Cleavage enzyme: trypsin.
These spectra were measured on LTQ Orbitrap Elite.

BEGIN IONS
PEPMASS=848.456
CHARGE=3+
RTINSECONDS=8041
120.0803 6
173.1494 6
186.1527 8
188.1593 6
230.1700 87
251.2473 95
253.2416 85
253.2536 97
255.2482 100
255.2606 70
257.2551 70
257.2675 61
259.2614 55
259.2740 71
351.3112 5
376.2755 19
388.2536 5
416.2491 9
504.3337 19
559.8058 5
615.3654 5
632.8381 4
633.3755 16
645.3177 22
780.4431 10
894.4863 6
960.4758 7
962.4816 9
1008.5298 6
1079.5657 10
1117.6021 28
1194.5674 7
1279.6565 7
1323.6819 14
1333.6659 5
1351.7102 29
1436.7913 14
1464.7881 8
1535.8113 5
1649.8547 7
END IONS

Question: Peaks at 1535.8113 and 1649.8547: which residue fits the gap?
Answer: The gap is 114.0434, which matches asparagine (N), residue mass 114.0429.

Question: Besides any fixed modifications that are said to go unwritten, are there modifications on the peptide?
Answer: Yes. Reportable: a TMT 6/10/11-plex tag on the N-terminus, a TMT 6/10/11-plex tag on K4 and a TMT 6/10/11-plex tag on K15.

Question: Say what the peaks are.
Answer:
mz,ion
230.1700,cleaved tag
1351.7102,b7
1117.6021,b5
645.3177,b3
376.2755,y1
504.3337,y2
633.3755,y3
1436.7913,a8
780.4431,y4
1079.5657,y7
416.2491,b1
1464.7881,b8
1649.8547,b10
120.0803,imm F
894.4863,y5
1008.5298,y6
1535.8113,b9
388.2536,a1
615.3654,y3-18
632.8381,b6^2

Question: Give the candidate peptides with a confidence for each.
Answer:
* [TMT6plex]-WNDK[TMT6plex]DFSIANNFEQK[TMT6plex] (0.99)